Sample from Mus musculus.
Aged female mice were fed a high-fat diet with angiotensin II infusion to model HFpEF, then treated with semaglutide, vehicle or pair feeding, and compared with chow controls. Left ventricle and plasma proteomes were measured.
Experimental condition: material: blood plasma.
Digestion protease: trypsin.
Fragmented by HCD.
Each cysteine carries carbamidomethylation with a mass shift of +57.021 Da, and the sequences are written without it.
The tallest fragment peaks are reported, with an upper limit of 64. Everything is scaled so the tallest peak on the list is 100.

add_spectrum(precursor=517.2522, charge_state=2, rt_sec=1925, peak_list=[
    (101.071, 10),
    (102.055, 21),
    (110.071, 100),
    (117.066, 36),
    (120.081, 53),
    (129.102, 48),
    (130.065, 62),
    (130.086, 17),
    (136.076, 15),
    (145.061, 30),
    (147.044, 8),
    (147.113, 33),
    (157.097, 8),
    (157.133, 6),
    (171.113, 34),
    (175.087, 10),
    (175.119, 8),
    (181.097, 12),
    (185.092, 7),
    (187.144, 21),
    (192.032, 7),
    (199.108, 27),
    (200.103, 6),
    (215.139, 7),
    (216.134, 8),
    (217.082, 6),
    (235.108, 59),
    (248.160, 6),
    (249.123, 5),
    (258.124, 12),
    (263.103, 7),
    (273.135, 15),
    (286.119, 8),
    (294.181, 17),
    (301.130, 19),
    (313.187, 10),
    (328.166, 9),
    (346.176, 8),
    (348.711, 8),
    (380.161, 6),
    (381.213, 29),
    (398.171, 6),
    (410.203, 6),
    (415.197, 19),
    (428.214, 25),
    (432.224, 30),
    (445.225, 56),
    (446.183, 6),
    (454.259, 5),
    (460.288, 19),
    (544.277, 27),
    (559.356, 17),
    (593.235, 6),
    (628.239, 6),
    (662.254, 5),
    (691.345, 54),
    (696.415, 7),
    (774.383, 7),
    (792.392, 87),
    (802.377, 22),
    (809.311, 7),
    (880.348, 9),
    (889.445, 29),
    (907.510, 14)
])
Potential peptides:
1) GSPTFYSFK | high, 99%
Modified residues: none
Formula: C50H68N10O14
Monoisotopic mass: 1032.4916 Da
Precursor error: -1.7 ppm
Matched intensity: 43%
Bond coverage: 7 of 8
From protein: Kininogen-1 (Kng1, O08677)
Species: Mus musculus
Termini: one end was not made by the enzyme
Stretches of unproven order: G1-S2
Peak annotations: 792.392: y6, 445.225: y7²⁺, 691.345: y5, 120.081: immonium F, 129.102: y1-H2O, 117.066: a2, 147.113: y1, 145.061: b2, 889.445: y7, 381.213: y3, 544.277: y4, 294.181: y2, 130.086: y1-NH3, 136.076: immonium Y, 346.176: y5²⁺, 774.383: y6-H2O, 380.161: FYS-H2O internal, 398.171: FYS internal